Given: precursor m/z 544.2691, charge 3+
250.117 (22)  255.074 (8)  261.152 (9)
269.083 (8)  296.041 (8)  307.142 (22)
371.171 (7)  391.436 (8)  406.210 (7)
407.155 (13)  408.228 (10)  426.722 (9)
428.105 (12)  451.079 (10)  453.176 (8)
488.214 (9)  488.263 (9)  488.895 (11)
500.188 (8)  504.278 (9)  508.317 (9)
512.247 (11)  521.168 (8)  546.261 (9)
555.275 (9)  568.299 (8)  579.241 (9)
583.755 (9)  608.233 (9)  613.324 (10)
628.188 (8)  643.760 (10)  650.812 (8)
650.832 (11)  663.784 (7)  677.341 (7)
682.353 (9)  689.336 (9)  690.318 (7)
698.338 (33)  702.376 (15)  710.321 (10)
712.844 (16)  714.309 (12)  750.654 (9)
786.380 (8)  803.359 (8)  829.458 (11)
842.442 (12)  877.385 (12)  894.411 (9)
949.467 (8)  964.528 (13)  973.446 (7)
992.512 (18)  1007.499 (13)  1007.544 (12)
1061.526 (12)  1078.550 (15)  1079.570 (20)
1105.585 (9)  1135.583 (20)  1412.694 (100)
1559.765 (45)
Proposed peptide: AFNYEFRPSLVC[+57.0215]K
Estimated confidence: probable, 90%
Not ruled out: none
Calculated monoisotopic mass: 1629.7973 Da | Matched intensity: 32% | Precursor neutral mass: 1629.785 Da
Fragment assignments: 307.142: y2; 406.210: y3; 407.155: internal-NYE; 488.263: internal-FRPS; 568.299: y9(2+); 608.233: b5-17; 698.338: y11-17(2+); 1135.583: y9; 1412.694: y11; 1559.765: y12

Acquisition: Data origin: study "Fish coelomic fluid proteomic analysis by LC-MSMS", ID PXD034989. Digestion: trypsin. Source instrument: timsTOF Pro.